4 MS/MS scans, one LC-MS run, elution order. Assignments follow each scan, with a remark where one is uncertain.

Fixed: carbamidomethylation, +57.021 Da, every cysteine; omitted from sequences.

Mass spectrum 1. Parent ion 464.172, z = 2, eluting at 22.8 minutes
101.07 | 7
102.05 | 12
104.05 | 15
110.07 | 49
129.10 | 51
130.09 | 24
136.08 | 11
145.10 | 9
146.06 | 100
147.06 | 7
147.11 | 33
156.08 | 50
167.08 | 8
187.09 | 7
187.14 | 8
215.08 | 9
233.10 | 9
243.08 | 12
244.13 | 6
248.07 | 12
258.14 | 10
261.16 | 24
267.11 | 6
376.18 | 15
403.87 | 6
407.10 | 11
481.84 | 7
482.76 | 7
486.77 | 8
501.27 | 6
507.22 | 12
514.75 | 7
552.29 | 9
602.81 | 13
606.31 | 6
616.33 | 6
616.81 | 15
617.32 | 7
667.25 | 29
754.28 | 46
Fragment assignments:
147.11 y1 +K
261.16 y2 +N
376.18 y3 +D
507.22 y4 +M
667.25 y5 +C
754.28 y6 +S
129.10 y1-H2O
130.09 y1-NH3
244.13 y2-NH3
243.08 b2-H2O
146.06 a1
233.10 a2
248.07 int(SC)
407.10 int(CMD)
104.05 immonium M
Candidate: [+42.0106]-MSCMDNK, very high, 99%
Molecular formula: C34H58N10O14S3
Theoretical neutral mass: 926.3296 Da
Neutral mass: 926.329 Da

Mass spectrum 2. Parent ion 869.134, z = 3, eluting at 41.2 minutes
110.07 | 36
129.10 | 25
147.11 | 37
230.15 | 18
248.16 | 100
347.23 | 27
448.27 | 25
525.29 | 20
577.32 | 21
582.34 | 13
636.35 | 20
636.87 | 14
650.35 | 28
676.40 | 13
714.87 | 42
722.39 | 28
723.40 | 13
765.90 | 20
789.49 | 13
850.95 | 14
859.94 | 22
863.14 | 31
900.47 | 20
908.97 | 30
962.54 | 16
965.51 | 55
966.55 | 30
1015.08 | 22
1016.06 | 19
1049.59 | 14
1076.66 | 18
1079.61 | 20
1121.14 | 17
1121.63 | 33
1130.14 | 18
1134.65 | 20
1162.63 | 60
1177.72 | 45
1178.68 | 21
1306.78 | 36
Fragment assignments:
147.11 y1 +K
248.16 y2 +T
347.23 y3 +V
448.27 y4 +T
577.32 y5 +E
722.39 y13 2+
1162.63 b12
650.35 b13 2+ +H
714.87 b14 2+ +E
908.97 b18 2+
965.51 b19 2+ +L
129.10 y1-H2O
230.15 a3
863.14 prec-H2O 3+
110.07 immonium H
Candidate: VTGPRLSGGHSLHETSTVLVETVTK, high, 90%
Molecular formula: C112H189N33O38
Theoretical neutral mass: 2604.3871 Da
Neutral mass: 2604.380 Da

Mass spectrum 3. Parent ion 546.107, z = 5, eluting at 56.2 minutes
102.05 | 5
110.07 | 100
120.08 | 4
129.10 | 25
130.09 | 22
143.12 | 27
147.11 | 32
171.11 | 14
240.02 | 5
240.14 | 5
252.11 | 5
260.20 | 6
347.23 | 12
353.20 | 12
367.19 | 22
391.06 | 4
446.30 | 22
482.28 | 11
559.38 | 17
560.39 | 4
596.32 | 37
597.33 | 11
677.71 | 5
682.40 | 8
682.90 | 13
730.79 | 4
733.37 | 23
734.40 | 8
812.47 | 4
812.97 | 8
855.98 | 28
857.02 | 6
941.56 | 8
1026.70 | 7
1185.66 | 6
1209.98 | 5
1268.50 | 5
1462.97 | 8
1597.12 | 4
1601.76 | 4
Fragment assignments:
147.11 y1 +K
260.20 y2 +I
347.23 y3 +S
446.30 y4 +V
559.38 y5 +L
812.47 y14 2+
855.98 y15 2+ +S
482.28 b4
596.32 b5 +N
733.37 b6 +H
367.19 b6 2+
677.71 b18 3+
129.10 y1-H2O
130.09 y1-NH3
143.12 int(IG-CO)
171.11 int(IG)
252.11 int(NH)
102.05 immonium E
110.07 immonium H
120.08 immonium F
812.97 y14 2+ isotope
Candidate: RLPN[+0.9840]NHIGISFIPREVGEHLVSIK, low, 60%; else RLPNN[+0.9840]HIGISFIPREVGEHLVSIK, very low, 30%
Too few site-determining ions to place the modification firmly.
Neutral mass: 2725.499 Da

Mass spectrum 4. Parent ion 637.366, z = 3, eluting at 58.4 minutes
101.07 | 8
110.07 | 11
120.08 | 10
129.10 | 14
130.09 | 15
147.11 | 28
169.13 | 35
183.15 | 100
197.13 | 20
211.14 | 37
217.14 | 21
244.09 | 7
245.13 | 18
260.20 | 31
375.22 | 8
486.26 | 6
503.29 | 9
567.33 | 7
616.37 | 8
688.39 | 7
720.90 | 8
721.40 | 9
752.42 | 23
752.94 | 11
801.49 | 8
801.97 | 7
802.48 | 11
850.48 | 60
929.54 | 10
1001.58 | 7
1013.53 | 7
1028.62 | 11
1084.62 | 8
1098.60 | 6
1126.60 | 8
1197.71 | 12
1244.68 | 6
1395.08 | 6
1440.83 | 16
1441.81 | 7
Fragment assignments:
147.11 y1 +K
260.20 y2 +I
375.22 y3 +D
503.29 y4 +Q
752.42 y12 2+
850.48 y14 2+ +PV
211.14 b2 +PL
129.10 y1-H2O
130.09 y1-NH3
486.26 y4-NH3
183.15 a2
169.13 int(PV-CO)
197.13 int(PV)
244.09 int(QD)
101.07 immonium Q
120.08 immonium F
Candidate: PLPVFQRTNQLLQDIK, high, 90%
Molecular formula: C87H144N24O24
Theoretical neutral mass: 1909.0785 Da
Neutral mass: 1909.076 Da

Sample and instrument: The sample was prepared from Homo sapiens. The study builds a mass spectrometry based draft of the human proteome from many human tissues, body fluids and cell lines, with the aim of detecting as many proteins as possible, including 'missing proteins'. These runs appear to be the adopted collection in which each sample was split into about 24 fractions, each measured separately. Protease used: trypsin. The data were collected using HCD fragmentation.